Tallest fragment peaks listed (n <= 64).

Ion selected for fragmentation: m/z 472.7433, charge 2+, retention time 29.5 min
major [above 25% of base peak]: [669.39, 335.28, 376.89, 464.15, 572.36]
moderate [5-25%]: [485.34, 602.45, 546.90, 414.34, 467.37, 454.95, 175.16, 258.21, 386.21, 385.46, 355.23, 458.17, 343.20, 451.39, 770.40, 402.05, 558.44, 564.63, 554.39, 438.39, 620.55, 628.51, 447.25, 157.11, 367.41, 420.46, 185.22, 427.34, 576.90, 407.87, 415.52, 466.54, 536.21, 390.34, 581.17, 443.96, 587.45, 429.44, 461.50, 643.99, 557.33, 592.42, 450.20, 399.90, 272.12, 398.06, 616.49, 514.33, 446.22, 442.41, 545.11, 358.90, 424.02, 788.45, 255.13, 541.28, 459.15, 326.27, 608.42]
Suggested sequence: SSTPSAAAPR 99%
Mods: none
Share of listed intensity explained: 51%
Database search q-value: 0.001
Protein match: Peripherin isoform X1 (PRPH, A0ABM5FNU1)
Protein positions: 67-76
Measured neutral mass: 943.472 Da
Stretches of unproven order: S2-T3, P9-R10
Annotated peaks: y7 = 669.39, y7^2 = 335.28, y8-18^2 = 376.89, precursor-18^2 = 464.15, y6 = 572.36, y5 = 485.34, b7 = 602.45, y4 = 414.34, y1 or b2 = 175.16, b3-18 = 258.21, b4-18 = 355.23, y3 = 343.20, b9 or y8 = 770.40, y6-18 = 554.39, b2-18 or y1-18 = 157.11, y9^2 = 429.44, y2 = 272.12, y2-17 = 255.13

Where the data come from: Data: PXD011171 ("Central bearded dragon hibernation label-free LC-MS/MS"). Source species: Pogona vitticeps. The proteins underwent trypsin digestion. The experiment used Orbitrap Fusion Lumos as its mass spectrometer. Fragments were measured at unit resolution, so match them within 0.5 m/z.